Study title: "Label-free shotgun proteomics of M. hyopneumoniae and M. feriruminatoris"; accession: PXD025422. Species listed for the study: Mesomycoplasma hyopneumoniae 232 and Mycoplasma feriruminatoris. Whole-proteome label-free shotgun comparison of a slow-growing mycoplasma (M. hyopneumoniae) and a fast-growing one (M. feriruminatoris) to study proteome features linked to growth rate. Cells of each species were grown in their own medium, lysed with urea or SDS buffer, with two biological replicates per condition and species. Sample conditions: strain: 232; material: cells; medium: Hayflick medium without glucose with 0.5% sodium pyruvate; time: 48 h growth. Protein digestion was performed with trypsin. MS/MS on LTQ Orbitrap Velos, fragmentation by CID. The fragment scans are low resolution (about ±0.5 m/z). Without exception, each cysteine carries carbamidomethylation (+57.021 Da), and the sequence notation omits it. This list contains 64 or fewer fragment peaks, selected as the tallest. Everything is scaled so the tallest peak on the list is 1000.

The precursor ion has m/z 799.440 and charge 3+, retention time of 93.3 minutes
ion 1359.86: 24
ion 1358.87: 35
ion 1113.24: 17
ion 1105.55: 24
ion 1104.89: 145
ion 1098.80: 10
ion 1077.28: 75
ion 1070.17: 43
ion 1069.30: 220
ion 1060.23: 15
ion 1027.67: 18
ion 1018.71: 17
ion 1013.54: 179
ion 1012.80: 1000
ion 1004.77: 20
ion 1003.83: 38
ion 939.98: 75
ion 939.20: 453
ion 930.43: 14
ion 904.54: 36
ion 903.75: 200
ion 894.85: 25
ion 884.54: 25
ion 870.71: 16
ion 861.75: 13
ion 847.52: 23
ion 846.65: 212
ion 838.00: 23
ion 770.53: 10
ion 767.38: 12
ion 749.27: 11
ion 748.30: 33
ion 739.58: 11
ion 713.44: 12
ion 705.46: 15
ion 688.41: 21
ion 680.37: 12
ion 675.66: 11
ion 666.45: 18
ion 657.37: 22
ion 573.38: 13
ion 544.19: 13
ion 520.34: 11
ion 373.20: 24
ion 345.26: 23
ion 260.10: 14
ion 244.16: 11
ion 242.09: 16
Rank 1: TSAIFANPVHPYTINLLNSVPK
How sure: 99%
Mods: none | Elemental formula: C111H174N28O31 | Monoisotopic mass: 2395.2900 Da | Bonds covered: 9 of 21 | Protein's organism: Mesomycoplasma hyopneumoniae | Order not shown by the fragments: T1-S2, P8-H10, P11-L16, L17-V20, P21-K22
Marked peaks:
345.26 a4
373.20 b4
657.37 y6
688.41 b7-NH3
846.65 y15 2+
903.75 y16 2+
939.20 y17 2+
1012.80 y18 2+
1069.30 y19 2+
1077.28 b20 2+
1104.89 y20 2+
1358.87 y12
1359.86 y12 iso1